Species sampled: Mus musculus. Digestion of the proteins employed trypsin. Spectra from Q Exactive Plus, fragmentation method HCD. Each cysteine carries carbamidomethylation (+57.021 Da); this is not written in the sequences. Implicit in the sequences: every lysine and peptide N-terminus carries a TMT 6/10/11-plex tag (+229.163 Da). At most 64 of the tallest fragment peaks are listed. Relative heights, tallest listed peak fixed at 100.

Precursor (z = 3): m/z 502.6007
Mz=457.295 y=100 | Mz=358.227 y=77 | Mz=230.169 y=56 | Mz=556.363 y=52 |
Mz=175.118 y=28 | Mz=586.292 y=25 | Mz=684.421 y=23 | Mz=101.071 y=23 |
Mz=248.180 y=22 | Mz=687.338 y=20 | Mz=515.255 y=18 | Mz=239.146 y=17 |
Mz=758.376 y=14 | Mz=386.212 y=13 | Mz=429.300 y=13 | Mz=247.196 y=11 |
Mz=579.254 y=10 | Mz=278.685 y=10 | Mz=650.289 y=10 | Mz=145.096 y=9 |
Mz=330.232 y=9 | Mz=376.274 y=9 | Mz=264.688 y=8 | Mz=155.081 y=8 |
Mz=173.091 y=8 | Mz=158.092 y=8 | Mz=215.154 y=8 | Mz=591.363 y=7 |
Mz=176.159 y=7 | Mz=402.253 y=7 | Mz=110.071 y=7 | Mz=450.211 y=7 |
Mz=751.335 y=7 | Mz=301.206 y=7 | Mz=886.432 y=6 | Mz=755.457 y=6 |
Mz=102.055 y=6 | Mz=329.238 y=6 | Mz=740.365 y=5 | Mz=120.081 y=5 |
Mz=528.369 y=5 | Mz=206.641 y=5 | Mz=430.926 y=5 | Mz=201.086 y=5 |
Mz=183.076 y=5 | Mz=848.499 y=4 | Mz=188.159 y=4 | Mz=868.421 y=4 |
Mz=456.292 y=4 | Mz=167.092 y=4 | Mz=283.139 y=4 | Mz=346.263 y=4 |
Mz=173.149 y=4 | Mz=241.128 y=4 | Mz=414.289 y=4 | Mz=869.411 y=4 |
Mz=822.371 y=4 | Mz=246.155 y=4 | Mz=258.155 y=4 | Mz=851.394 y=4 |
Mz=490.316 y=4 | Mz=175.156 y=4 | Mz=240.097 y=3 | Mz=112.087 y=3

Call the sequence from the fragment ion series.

From precursor m/z 502.6007 and charge 3+, the neutral mass comes to 1504.780 Da.

y series | from C-terminus | start H2O + H+ (19.018):
y1 175.118: +156.100 = R
y3 450.211: +275.093 = possibly M(+15.99) + Q
y4 579.254: +129.043 = E
y5 650.289: +71.035 = A
y6 751.335: +101.046 = T
y7 822.371: +71.036 = A
Last y ion to MH+: 683.42 = unidentified residues

The b ions, taken from the N-terminus, build up from a proton (1.007):
b1 358.227: +357.220 = Q with the terminal +229.16
b2 457.295: +99.068 = V
b3 556.363: +99.068 = V
b4 684.421: +128.058 = Q
b5 755.457: +71.036 = A

The steps fix QVVQATAE(275.093 Da)R, where a mass stands for residues that they leave open.

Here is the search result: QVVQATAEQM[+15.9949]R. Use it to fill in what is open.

275.093 Da is QM[+15.9949], whose residues add up to 275.094.
Total: 1504.787 Da calculated, 1504.780 Da from the precursor.

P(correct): 0.99
Assigned peaks:
| m/z | ion |
|---|---|
| 457.295 | b2 |
| 358.227 | b1 |
| 230.169 | intact tag |
| 556.363 | b3 |
| 175.118 | y1 |
| 586.292 | y5-CH4SO |
| 684.421 | b4 |
| 101.071 | imm(Q) |
| 687.338 | y6-CH4SO |
| 515.255 | y4-CH4SO |
| 758.376 | y7-CH4SO |
| 386.212 | y3-CH4SO |
| 429.300 | a2 |
| 579.254 | y4 |
| 650.289 | y5 |
| 145.096 | internal AT-CO |
| 330.232 | a1 |
| 155.081 | internal AT-H2O |
| 173.091 | internal AT |
| 158.092 | y1-NH3 |
| 450.211 | y3 |
| 751.335 | y6 |
| 886.432 | y8-CH4SO |
| 755.457 | b5 |
| 102.055 | imm(E) |
| 528.369 | a3 |
| 201.086 | internal AE |
| 183.076 | internal AE-H2O |
| 822.371 | y7 |
| 258.155 | y2-CH4SO |
| 112.087 | imm(R-NH3) |